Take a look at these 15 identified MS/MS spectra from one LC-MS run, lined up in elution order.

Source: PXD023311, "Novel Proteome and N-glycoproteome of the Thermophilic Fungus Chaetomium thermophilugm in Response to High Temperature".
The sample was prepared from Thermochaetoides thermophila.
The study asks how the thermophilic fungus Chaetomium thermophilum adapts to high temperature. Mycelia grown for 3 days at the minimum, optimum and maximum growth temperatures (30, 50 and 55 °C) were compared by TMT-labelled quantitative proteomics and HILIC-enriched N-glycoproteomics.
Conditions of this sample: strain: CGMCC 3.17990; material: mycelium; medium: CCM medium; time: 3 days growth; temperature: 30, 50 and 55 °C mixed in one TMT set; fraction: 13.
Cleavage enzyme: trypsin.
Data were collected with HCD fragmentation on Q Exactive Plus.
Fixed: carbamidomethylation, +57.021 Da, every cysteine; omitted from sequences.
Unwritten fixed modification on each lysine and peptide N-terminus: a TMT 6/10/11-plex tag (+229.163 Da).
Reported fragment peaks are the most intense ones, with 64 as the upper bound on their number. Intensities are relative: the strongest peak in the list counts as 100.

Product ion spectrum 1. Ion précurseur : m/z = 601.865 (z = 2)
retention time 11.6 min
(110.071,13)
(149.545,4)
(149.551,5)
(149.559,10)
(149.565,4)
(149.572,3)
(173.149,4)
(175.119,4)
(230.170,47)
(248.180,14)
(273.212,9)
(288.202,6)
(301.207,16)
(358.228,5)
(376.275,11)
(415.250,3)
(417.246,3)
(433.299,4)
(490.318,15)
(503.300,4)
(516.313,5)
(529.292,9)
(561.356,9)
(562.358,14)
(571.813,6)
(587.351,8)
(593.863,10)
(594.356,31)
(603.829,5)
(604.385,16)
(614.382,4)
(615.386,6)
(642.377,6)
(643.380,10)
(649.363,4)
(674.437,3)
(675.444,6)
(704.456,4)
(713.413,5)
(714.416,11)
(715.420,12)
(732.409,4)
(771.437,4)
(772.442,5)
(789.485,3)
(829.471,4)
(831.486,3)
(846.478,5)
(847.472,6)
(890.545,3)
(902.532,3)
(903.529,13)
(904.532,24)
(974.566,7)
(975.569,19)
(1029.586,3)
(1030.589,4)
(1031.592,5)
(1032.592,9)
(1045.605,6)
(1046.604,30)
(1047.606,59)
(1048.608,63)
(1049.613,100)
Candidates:
  AGGNLAGGK [probable]
Theoretical neutral mass: 1201.7185 Da; Protein's organism: Chaetomium thermophilum; Observed mass: 1201.715 Da
Assignments: y1 +K (376.275), y2 +G (433.299), y3 +G (490.318), y4 +A (561.356), y5 +L (674.437), y8 +GGN (902.532), b1 +A (301.207), b2 +G (358.228), b3 +G (415.250), b4 +N (529.292), b5 +L (642.377), b6 +A (713.413), a1 (273.212), a5 (614.382), whole tag (230.170)

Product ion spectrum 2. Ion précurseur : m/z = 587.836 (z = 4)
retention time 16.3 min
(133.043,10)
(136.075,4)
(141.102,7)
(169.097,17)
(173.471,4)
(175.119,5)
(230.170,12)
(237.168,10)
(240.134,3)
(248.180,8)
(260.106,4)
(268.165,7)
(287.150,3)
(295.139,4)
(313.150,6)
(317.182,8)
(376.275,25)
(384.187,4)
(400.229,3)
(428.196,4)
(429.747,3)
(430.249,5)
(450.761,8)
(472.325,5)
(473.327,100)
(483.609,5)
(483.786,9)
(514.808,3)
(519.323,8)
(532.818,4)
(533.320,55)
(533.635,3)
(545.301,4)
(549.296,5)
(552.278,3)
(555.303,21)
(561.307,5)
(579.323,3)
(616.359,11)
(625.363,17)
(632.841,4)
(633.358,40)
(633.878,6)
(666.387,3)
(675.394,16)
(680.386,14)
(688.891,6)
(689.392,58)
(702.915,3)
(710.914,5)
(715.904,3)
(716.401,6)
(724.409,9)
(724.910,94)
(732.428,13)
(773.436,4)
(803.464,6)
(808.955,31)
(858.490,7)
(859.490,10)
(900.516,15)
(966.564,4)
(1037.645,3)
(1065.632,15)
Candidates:
  EKYSVPSQAPAVCPK [secure]
Theoretical neutral mass: 2347.3178 Da; Protein's organism: Chaetomium thermophilum; Observed mass: 2347.315 Da
Assignments: y1 +K (376.275), y2 +P (473.327), y2++ (237.168), y3 +C (633.358), y3++ (317.182), y4 +V (732.428), y5 +A (803.464), y6 +P (900.516), y6++ (450.761), b4 (966.564), b4++ (483.786), b5 +V (1065.632), b5++ (533.320), b7++ +PS (625.363), b8++ +Q (689.392), b9++ +A (724.910), b10++ +P (773.436), b11++ +A (808.955), b12++ +V (858.490), b7-H2O++ (616.359), b8-H2O++ (680.386), b9-H2O++ (715.904), b9-NH3++ (716.401), internal AP-CO (141.102), internal AP (169.097), internal APA (240.134), internal VC (260.106), internal PAV (268.165), internal PSQ-H2O (295.139), internal PSQ (313.150), internal PSQA (384.187), internal PAVC (428.196), internal PSQAPA (552.278), C(cam) immonium (133.043), Y immonium (136.075), whole tag (230.170)

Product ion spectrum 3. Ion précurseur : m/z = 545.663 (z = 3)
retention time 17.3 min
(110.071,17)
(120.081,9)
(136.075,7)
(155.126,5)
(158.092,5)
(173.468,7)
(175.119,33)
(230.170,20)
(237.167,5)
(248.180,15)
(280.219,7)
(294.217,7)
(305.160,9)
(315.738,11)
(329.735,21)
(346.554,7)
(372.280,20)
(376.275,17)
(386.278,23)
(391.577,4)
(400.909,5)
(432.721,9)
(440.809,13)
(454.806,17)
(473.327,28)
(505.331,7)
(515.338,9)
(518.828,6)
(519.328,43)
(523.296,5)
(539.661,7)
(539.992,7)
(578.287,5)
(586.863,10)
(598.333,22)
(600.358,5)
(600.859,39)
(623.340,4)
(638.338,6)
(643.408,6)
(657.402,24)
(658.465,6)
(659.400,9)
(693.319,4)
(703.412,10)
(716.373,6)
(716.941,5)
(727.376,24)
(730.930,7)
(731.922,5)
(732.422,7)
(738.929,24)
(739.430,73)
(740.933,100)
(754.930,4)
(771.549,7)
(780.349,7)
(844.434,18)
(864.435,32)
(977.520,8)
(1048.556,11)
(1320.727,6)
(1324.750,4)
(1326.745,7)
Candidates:
  KAIHEYLFR [secure]
Theoretical neutral mass: 1633.9710 Da; Protein's organism: Chaetomium thermophilum; Observed mass: 1633.967 Da
Assignments: y1 +R (175.119), y4 +YLF (598.333), y5 +E (727.376), y6 +H (864.435), y6++ (432.721), y7 +I (977.520), y8 +A (1048.556), b1++ +K (294.217), b2 +A (658.465), b2++ (329.735), b3 +I (771.549), b3++ (386.278), b4++ +H (454.806), b5++ +E (519.328), b6++ +Y (600.859), b7++ +L (657.402), b8++ +F (730.930), y1-NH3 (158.092), y2-NH3 (305.160), precursor-H2O+++ (539.661), precursor-NH3+++ (539.992), H immonium (110.071), F immonium (120.081), Y immonium (136.075), whole tag (230.170)

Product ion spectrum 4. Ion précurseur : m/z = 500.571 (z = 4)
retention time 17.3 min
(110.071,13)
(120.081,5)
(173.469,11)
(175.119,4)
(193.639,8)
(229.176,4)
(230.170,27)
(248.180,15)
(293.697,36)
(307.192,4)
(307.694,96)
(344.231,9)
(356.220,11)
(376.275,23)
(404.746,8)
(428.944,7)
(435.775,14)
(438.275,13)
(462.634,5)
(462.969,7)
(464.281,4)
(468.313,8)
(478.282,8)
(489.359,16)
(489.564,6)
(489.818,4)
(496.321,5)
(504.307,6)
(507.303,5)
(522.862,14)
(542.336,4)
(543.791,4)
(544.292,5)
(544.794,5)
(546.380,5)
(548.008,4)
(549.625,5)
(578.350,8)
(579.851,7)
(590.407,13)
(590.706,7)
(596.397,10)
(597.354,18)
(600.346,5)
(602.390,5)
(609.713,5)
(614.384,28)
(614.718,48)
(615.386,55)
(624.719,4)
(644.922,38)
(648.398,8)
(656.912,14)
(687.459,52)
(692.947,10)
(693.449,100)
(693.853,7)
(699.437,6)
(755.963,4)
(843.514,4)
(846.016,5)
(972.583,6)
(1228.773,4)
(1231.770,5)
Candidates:
  RVEPPFKPTIK [secure]
Theoretical neutral mass: 1998.2599 Da; Protein's organism: Chaetomium thermophilum; Observed mass: 1998.255 Da
Assignments: y1 +K (376.275), y2 +I (489.359), y3 +T (590.407), y4 +P (687.459), y4++ (344.231), y5++ +K (522.862), y6++ +F (596.397), y7++ +P (644.922), y8++ +P (693.449), y8+++ (462.634), b1++ +R (193.639), b3 +VE (614.384), b3++ (307.694), b4++ +P (356.220), b5++ +P (404.746), b6++ +F (478.282), b7++ +K (656.912), b7+++ (438.275), b9++ +PT (755.963), b9+++ (504.307), b2-NH3 (468.313), b3-NH3 (597.354), b7-NH3++ (648.398), internal PPFK (699.437), F immonium (120.081), whole tag (230.170), y8+++ iso1 (462.969)

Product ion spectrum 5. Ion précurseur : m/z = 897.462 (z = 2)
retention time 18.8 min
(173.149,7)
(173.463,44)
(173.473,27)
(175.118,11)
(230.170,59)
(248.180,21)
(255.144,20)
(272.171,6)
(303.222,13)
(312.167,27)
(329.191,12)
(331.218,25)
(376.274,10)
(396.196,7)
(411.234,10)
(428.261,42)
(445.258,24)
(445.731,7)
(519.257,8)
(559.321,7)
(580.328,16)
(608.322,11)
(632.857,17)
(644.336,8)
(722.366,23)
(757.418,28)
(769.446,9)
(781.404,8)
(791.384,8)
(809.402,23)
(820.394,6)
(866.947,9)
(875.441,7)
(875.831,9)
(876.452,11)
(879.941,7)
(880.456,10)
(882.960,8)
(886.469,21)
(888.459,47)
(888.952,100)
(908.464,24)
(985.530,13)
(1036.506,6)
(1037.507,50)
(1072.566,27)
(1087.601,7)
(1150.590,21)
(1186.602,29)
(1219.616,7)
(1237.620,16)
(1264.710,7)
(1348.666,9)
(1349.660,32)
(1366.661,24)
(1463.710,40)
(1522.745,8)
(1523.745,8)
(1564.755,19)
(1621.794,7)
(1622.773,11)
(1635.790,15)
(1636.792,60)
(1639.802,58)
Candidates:
  TNYNSVELSEVGPR [secure]
Theoretical neutral mass: 1792.9158 Da; Protein's organism: Chaetomium thermophilum; Observed mass: 1792.909 Da
Assignments: y1 +R (175.118), y2 +P (272.171), y3 +G (329.191), y4 +V (428.261), y6 +SE (644.336), y7 +L (757.418), y8 +E (886.469), y9 +V (985.530), y10 +S (1072.566), y11 +N (1186.602), y12 +Y (1349.660), y13 +N (1463.710), b1 +T (331.218), b2 +N (445.258), b3 +Y (608.322), b4 +N (722.366), b5 +S (809.402), b6 +V (908.464), b7 +E (1037.507), b8 +L (1150.590), b9 +S (1237.620), b10 +E (1366.661), b12 +VG (1522.745), y2-NH3 (255.144), y3-NH3 (312.167), y4-NH3 (411.234), b5-H2O (791.384), b9-H2O (1219.616), b10-H2O (1348.666), a1 (303.222), a3 (580.328), a5 (781.404), precursor-H2O++ (888.459), precursor-NH3++ (888.952), whole tag (230.170), b12 iso1 (1523.745)

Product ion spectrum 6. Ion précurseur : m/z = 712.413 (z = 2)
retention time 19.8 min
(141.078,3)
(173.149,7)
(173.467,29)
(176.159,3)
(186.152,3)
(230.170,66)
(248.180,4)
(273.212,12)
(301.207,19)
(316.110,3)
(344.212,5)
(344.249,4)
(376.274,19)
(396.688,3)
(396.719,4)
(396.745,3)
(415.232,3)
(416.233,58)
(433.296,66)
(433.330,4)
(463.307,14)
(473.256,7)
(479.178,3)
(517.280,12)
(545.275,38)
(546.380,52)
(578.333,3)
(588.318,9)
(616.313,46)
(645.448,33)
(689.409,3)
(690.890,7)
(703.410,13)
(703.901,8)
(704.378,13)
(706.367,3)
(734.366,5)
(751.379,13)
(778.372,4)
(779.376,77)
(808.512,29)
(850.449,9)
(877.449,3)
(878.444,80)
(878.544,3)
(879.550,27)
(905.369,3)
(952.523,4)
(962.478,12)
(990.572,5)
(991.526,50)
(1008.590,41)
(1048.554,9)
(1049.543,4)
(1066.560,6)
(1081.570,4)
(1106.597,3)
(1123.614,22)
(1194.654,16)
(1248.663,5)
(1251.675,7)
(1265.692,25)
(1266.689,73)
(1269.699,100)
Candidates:
  ADEAYVIGK [secure]
Theoretical neutral mass: 1422.8124 Da; Protein's organism: Chaetomium thermophilum; Observed mass: 1422.811 Da
Assignments: y1 +K (376.274), y2 +G (433.296), y3 +I (546.380), y4 +V (645.448), y5 +Y (808.512), y6 +A (879.550), y7 +E (1008.590), y8 +D (1123.614), b1 +A (301.207), b2 +D (416.233), b3 +E (545.275), b4 +A (616.313), b5 +Y (779.376), b6 +V (878.444), b7 +I (991.526), b8 +G (1048.554), y7-H2O (990.572), y8-NH3 (1106.597), a1 (273.212), a3 (517.280), a4 (588.318), a5 (751.379), a6 (850.449), precursor-H2O++ (703.410), precursor-NH3++ (703.901), internal DEA (316.110), internal DEAY (479.178), whole tag (230.170)
Probably mixed in: NEFNLDSK/2 at m/z 712.89, with y2 (463.307), b2 (473.256), y3 (578.333), b4 (734.366), y6 (952.523), b6 (962.478), y7 (1081.570)

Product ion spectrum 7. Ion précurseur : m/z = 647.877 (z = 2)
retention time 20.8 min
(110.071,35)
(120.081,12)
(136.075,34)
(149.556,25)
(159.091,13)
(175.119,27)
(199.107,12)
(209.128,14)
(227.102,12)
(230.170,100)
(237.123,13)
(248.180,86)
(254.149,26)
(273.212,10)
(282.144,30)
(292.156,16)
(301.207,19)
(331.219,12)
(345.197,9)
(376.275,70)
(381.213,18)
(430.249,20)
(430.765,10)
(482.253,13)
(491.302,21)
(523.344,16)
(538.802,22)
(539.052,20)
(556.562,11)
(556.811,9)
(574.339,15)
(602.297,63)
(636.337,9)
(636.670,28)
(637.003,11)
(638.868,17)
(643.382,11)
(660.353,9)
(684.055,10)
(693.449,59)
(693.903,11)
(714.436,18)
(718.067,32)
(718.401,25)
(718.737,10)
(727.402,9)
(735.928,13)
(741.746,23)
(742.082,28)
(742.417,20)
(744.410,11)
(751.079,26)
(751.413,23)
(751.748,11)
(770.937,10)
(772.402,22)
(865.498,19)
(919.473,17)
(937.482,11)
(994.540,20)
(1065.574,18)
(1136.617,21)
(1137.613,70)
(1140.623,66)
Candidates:
  AEGDGLFK [probable]
Theoretical neutral mass: 1293.7334 Da; Protein's organism: Chaetomium thermophilum; Observed mass: 1293.739 Da
Assignments: y1 +K (376.275), y2 +F (523.344), y4 +GL (693.449), y6 +GD (865.498), y7 +E (994.540), b1 +A (301.207), b2 +E (430.249), b4 +GD (602.297), b6 +GL (772.402), b7 +F (919.473), a1 (273.212), a6 (744.410), precursor-H2O++ (638.868), F immonium (120.081), whole tag (230.170)

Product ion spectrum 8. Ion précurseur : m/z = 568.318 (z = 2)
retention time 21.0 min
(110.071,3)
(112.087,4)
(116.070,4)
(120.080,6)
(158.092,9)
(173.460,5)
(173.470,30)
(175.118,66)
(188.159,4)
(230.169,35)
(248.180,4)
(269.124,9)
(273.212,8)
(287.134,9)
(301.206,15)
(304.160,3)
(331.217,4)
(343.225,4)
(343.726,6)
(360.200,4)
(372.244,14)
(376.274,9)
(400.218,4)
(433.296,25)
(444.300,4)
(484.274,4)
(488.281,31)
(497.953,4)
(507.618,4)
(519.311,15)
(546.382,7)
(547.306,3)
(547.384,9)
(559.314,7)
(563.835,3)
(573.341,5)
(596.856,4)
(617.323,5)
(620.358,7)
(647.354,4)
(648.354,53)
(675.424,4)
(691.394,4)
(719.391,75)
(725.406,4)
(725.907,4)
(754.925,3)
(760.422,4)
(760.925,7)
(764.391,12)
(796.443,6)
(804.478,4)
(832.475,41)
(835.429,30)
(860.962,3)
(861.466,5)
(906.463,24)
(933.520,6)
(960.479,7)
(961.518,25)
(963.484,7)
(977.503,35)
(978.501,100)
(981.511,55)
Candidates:
  AAFEALER [secure]
Theoretical neutral mass: 1134.6236 Da; Protein's organism: Chaetomium thermophilum; Observed mass: 1134.621 Da
Assignments: y1 +R (175.118), y2 +E (304.160), y4 +AL (488.281), y5 +E (617.323), y6 +F (764.391), y7 +A (835.429), b1 +A (301.206), b2 +A (372.244), b3 +F (519.311), b4 +E (648.354), b5 +A (719.391), b6 +L (832.475), b7 +E (961.518), y1-NH3 (158.092), y2-NH3 (287.134), y3-NH3 (400.218), a1 (273.212), a4 (620.358), a5 (691.394), a6 (804.478), a7 (933.520), precursor-H2O++ (559.314), R-NH3 immonium (112.087), F immonium (120.080), whole tag (230.169)

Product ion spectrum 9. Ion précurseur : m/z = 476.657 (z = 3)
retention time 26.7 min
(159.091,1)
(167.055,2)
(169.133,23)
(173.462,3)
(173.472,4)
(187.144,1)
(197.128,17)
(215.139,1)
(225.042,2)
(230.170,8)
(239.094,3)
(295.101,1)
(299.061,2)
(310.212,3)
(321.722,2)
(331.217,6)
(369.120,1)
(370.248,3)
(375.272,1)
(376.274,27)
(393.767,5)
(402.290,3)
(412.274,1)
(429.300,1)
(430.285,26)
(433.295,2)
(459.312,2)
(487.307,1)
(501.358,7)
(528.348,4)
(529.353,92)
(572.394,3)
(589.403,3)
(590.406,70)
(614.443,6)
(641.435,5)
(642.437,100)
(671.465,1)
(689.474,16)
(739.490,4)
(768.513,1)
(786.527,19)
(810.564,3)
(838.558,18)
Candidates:
  TVVIPVITK [secure]
Theoretical neutral mass: 1426.9529 Da; Protein's organism: Chaetomium thermophilum; Observed mass: 1426.949 Da
Assignments: y1 +K (376.274), y3 +IT (590.406), y4 +V (689.474), y5 +P (786.527), y5++ (393.767), b1 +T (331.217), b2 +V (430.285), b3 +V (529.353), b4 +I (642.437), b5 +P (739.490), b6 +V (838.558), y2-H2O (459.312), y3-H2O (572.394), y4-H2O (671.465), y5-H2O (768.513), b2-H2O (412.274), a2 (402.290), a3 (501.358), a4 (614.443), a6 (810.564), internal PV-CO (169.133), internal IT-CO (187.144), internal PV (197.128), internal IT (215.139), internal VIP (310.212), whole tag (230.170)

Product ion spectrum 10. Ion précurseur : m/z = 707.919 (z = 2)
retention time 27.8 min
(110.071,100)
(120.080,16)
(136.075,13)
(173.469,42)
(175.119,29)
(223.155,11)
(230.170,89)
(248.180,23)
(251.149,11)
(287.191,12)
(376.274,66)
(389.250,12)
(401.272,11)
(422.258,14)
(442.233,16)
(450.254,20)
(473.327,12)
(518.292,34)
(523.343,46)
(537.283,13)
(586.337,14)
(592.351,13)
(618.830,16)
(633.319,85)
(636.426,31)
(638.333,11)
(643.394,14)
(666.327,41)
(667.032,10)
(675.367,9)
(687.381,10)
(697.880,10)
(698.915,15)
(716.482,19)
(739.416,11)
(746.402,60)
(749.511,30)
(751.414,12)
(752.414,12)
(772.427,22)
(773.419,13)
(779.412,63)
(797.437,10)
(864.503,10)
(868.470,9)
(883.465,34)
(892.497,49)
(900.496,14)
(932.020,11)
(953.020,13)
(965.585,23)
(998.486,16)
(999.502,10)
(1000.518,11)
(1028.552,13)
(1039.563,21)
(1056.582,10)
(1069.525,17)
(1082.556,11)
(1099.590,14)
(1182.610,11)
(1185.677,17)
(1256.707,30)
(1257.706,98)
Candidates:
  GYSELIFK [secure]
Theoretical neutral mass: 1413.8273 Da; Protein's organism: Chaetomium thermophilum; Observed mass: 1413.823 Da
Assignments: y1 +K (376.274), y2 +F (523.343), y3 +I (636.426), y4 +L (749.511), y6 +SE (965.585), b1 +G (287.191), b2 +Y (450.254), b3 +S (537.283), b4 +E (666.327), b5 +L (779.412), b6 +I (892.497), b7 +F (1039.563), a2 (422.258), a4 (638.333), a5 (751.414), a6 (864.503), precursor-H2O++ (698.915), F immonium (120.080), Y immonium (136.075), whole tag (230.170)

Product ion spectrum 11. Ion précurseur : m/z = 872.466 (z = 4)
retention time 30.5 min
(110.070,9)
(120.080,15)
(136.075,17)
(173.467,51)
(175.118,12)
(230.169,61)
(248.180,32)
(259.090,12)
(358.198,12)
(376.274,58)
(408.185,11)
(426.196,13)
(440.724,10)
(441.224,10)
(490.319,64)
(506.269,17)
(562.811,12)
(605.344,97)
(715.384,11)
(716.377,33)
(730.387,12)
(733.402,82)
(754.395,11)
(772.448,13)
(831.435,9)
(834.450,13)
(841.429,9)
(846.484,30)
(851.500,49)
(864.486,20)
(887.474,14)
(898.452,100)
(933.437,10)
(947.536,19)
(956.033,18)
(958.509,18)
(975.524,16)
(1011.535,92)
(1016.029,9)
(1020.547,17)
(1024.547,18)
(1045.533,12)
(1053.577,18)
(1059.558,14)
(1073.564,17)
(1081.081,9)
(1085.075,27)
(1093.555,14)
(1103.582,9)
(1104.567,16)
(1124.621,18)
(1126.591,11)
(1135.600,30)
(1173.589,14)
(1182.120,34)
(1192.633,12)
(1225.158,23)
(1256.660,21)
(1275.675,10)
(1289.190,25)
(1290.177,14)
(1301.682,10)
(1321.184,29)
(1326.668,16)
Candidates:
  M[+15.9949]IYTSGIISDINKEETLEELQDNK [secure]
Theoretical neutral mass: 3485.8420 Da; Protein's organism: Chaetomium thermophilum; Observed mass: 3485.835 Da
Assignments: y1 +K (376.274), y2 +N (490.319), y3 +D (605.344), y4 +Q (733.402), y5 +L (846.484), y6 +E (975.524), y7 +E (1104.567), y13++ (1024.547), y14++ +I (1081.081), y16++ +SD (1182.120), b4 (754.395), b5 +S (841.429), b6 +G (898.452), b7 +I (1011.535), b8 +I (1124.621), b10 +SD (1326.668), b13++ +INK (956.033), b14++ +E (1020.547), b15++ +E (1085.075), b16++ +T (1135.600), b18++ +LE (1256.660), b19++ +E (1321.184), y4-H2O (715.384), y4-NH3 (716.377), y4-H2O++ (358.198), y6-NH3 (958.509), y9-NH3 (1301.682), y13-NH3++ (1016.029), b6-CH4SO (834.450), b7-CH4SO (947.536), b16-H2O++ (1126.591), internal EE (259.090), internal NKEE (730.387), Y immonium (136.075), whole tag (230.169)

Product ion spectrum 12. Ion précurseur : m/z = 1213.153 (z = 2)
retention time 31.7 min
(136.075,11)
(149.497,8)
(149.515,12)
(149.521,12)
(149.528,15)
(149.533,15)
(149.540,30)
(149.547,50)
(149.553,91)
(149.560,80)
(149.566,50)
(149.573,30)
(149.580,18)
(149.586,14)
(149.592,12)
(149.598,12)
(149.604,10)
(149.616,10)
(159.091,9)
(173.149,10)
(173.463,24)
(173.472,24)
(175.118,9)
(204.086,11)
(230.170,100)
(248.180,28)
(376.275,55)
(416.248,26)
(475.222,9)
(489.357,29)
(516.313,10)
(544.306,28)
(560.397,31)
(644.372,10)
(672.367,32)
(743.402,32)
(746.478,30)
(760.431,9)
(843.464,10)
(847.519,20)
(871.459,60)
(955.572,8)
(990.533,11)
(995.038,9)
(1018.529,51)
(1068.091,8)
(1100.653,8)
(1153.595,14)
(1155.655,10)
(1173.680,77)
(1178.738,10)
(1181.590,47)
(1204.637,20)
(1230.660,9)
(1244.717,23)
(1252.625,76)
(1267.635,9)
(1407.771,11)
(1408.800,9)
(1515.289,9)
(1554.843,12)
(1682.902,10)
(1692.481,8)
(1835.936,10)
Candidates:
  WQQAQFYAPTQTWALK [secure]
Theoretical neutral mass: 2424.2996 Da; Protein's organism: Chaetomium thermophilum; Observed mass: 2424.291 Da
Assignments: y1 +K (376.275), y2 +L (489.357), y3 +A (560.397), y4 +W (746.478), y5 +T (847.519), y8 +PTQ (1173.680), y9 +A (1244.717), y10 +Y (1407.771), y11 +F (1554.843), y12 +Q (1682.902), b1 +W (416.248), b2 +Q (544.306), b3 +Q (672.367), b4 +A (743.402), b5 +Q (871.459), b6 +F (1018.529), b7 +Y (1181.590), b8 +A (1252.625), a2 (516.313), a3 (644.372), a5 (843.464), a6 (990.533), a7 (1153.595), precursor-NH3++ (1204.637), Y immonium (136.075), W immonium (159.091), whole tag (230.170)

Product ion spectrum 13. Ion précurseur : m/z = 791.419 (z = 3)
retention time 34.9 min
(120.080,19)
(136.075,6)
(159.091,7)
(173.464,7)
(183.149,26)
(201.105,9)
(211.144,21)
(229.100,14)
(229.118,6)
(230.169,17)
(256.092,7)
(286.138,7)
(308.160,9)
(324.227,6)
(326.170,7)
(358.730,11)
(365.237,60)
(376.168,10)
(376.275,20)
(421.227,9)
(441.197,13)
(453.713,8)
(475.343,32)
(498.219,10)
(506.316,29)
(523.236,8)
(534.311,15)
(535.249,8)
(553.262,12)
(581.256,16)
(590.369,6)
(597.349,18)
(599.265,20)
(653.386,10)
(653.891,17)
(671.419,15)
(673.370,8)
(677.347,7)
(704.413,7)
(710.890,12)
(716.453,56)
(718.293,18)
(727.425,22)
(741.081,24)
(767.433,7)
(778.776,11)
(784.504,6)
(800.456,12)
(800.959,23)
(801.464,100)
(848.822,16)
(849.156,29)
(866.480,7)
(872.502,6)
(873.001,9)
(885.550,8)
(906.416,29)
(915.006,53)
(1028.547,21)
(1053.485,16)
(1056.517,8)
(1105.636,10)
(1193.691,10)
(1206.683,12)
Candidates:
  ATSGMNDFITGYTLGLIGGVR [probable]
Theoretical neutral mass: 2371.2409 Da; Protein's organism: Chaetomium thermophilum; Observed mass: 2371.235 Da
Assignments: y7 (671.419), y8 +L (784.504), y9 +T (885.550), y11 +GY (1105.636), y12 +T (1206.683), b5 (677.347), b7 +ND (906.416), b8 +F (1053.485), F immonium (120.080), Y immonium (136.075), whole tag (230.169)

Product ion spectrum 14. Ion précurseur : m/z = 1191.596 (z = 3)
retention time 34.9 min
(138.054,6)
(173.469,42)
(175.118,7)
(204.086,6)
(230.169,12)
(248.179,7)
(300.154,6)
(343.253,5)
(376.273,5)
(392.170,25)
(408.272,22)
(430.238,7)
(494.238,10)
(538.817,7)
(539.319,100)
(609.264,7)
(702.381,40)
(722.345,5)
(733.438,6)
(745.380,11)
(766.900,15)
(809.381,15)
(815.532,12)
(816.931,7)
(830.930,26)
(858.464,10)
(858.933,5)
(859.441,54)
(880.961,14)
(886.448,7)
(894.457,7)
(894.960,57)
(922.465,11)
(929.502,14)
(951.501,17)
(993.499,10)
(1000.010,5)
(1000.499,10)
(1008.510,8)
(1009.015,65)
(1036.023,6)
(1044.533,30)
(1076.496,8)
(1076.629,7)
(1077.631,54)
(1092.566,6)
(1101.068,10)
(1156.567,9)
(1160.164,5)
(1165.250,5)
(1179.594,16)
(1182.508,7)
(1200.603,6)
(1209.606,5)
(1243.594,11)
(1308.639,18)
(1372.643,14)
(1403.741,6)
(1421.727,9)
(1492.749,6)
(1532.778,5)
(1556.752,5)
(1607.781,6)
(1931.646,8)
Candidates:
  LKDFDPNDEQGALDAIESYALSIDM[+15.9949]TAR [secure]
Theoretical neutral mass: 3571.7758 Da; Protein's organism: Chaetomium thermophilum; Observed mass: 3571.766 Da
Assignments: y1 +R (175.118), y4 +M[+15.9949]TA (494.238), y5 +D (609.264), y6 +I (722.345), y7 +S (809.381), y8 +L (922.465), y9 +A (993.499), y10 +Y (1156.567), y11 +S (1243.594), y12 +E (1372.643), y14 +AI (1556.752), b1 +L (343.253), b3 +KD (815.532), b3++ (408.272), b5 +FD (1077.631), b5++ (539.319), b8 +PND (1403.741), b8++ (702.381), b9++ +E (766.900), b10++ +Q (830.930), b11++ +G (859.441), b12++ +A (894.960), b13++ +L (951.501), b14++ +D (1009.015), b15++ +A (1044.533), b16++ +I (1101.068), y4-CH4SO (430.238), y7-CH4SO (745.380), y8-CH4SO (858.464), y9-CH4SO (929.502), y11-CH4SO (1179.594), y12-CH4SO (1308.639), y13-CH4SO (1421.727), y15-CH4SO (1607.781), b12-NH3++ (886.448), b14-H2O++ (1000.010), b14-NH3++ (1000.499), b15-NH3++ (1036.023), b16-NH3++ (1092.566), b18-NH3++ (1200.603), internal ALD (300.154), whole tag (230.169)

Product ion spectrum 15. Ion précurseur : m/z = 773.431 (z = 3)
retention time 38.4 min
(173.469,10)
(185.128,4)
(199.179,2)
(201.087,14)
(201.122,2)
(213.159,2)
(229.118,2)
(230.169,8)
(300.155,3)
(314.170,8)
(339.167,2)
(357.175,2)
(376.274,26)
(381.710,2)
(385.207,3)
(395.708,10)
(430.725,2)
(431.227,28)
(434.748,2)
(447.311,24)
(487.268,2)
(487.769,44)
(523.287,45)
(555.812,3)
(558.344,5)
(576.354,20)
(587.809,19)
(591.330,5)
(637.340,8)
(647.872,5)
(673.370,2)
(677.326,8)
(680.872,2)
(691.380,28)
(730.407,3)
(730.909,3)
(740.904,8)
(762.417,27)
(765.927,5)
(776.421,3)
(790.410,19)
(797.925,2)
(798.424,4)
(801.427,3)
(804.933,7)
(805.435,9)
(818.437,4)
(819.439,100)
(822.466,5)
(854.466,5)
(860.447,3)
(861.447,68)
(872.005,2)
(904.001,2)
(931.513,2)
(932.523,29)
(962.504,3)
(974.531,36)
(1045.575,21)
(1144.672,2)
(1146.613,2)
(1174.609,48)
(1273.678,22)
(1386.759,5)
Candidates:
  TCWLALAEVILGADEAK [secure]
Theoretical neutral mass: 2317.2757 Da; Protein's organism: Chaetomium thermophilum; Observed mass: 2317.271 Da
Assignments: y1 +K (376.274), y2 +A (447.311), y3 +E (576.354), y4 +D (691.380), y5 +A (762.417), y5++ (381.710), y6 +G (819.439), y7 +L (932.523), y9 +VI (1144.672), b3 +TCW (677.326), b4 +L (790.410), b5 +A (861.447), b6 +L (974.531), b7 +A (1045.575), b8 +E (1174.609), b9 +V (1273.678), b10 +I (1386.759), y3-H2O (558.344), y4-H2O (673.370), y6-H2O (801.427), a8 (1146.613), internal LA (185.128), internal AE (201.087), internal EV-CO (201.122), internal VI (213.159), internal EV (229.118), internal AEV (300.155), internal LAE (314.170), internal LGAD (357.175), internal ALAE (385.207), whole tag (230.169)